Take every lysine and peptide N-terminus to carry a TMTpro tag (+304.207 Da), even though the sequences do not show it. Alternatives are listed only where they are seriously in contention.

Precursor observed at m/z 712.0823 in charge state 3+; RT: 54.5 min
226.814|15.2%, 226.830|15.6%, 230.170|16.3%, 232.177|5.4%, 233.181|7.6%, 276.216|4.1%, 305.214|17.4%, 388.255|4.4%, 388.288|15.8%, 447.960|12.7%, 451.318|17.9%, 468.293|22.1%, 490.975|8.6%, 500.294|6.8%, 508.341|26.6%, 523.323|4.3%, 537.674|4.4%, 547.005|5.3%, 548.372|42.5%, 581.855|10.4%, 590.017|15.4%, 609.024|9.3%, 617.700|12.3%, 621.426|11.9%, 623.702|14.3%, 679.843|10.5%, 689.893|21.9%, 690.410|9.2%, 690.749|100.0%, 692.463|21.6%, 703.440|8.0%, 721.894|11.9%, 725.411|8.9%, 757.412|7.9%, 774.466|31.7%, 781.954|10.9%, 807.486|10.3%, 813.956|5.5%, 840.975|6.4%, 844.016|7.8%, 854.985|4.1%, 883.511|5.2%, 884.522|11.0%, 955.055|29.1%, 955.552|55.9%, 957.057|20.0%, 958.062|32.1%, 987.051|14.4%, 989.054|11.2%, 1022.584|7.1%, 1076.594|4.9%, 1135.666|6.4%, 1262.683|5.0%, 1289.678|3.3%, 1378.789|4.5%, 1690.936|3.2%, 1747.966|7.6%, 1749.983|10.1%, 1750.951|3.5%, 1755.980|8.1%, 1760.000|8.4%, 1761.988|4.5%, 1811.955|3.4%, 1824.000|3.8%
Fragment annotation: 451.32 y1 +K; 508.34 y2 +G; 621.43 y3 +L; 692.46 y4 +A; 807.49 y5 +D; 1022.58 y7 +NT; 1135.67 y8 +L; 500.29 b3^2 +M[Oxidation]KD; 721.89 b7^2; 757.41 b8^2 +A; 813.96 b9^2 +L; 1378.79 b7-CH4SO; 690.75 prec-CH4SO^3; 305.21 tag ion
Assignment: M[Oxidation]KDLNTDALGK (almost certain)
Calculated monoisotopic mass: 2133.2285 Da; Precursor mass error: -1.6 ppm; Explained intensity: 30%; Species: Bdellovibrio bacteriovorus; Precursor neutral mass: 2133.225 Da; Order not shown by the fragments: M1-D3, N5-T6

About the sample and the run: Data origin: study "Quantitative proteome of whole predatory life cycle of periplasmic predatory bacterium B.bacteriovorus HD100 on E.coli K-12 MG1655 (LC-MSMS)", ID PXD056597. The sample is from Bdellovibrio bacteriovorus HD100. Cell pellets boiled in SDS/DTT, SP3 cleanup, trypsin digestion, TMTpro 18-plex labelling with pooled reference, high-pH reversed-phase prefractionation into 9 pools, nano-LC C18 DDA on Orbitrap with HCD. Digestion protease: trypsin. Spectra were acquired on Orbitrap Fusion Lumos.